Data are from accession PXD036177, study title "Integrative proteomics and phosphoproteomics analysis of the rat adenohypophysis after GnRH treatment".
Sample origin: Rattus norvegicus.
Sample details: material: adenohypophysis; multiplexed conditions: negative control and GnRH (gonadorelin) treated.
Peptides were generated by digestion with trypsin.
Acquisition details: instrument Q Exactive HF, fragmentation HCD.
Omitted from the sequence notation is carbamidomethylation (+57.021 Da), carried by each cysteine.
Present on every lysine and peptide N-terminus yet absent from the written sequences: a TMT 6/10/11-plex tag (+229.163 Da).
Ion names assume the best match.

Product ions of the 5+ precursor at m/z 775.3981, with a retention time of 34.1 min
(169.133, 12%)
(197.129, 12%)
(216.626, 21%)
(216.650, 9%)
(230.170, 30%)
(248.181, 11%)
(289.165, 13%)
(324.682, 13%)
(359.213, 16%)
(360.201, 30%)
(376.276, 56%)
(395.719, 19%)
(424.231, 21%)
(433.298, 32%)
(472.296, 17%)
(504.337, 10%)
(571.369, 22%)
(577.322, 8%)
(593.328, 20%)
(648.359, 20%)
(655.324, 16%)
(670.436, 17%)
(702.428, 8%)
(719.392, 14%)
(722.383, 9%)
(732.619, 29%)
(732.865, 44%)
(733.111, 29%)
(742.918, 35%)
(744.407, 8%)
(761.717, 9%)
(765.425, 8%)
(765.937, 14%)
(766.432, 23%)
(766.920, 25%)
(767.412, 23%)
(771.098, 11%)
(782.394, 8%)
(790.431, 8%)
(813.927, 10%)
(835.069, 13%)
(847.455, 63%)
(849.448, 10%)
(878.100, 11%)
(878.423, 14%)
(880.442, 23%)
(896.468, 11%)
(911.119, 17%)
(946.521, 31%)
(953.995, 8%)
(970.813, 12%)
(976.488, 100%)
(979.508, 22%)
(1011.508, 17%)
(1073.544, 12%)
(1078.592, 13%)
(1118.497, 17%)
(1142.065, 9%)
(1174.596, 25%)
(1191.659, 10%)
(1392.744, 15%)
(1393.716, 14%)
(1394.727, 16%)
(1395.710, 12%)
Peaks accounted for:
  230.170 tag ion
  376.276 y(1)
  433.298 y(2)
  504.337 y(3)
  577.322 b(3)
  648.359 b(4)
  719.392 b(5)
  761.717 y(16)^3
  765.425 y(9)^2
  790.431 b(6)
  813.927 y(10)-18^2
  835.069 y(18)^3
  847.455 b(7)
  878.100 y(19)^3
  911.119 y(20)^3
  946.521 b(8)
  976.488 y(22)^3
  1073.544 y(15)^2
  1142.065 y(16)^2
Peptide call: SIM(ox)AAAGVPVVEGYHGNDQSDECLKEHAGK
Posterior probability: 99%
Chemical formula: C157[13C]12H269N42[15N]3O54S2
Matched intensity: 37%
Protein's organism: Rattus norvegicus
Measured neutral mass: 3871.954 Da
Order taken from the database: S1-M3, P9-V10, G13-Y14, G16-D21, E22-H27
Likely also present: EIVVGSNMDK, charge 2, m/z 775.44; its peaks: b(2) 472.296, b(3) 571.369, b(4) 670.436, y(6) 880.442, y(7) 979.508, b(9) 1174.596, y(9) 1191.659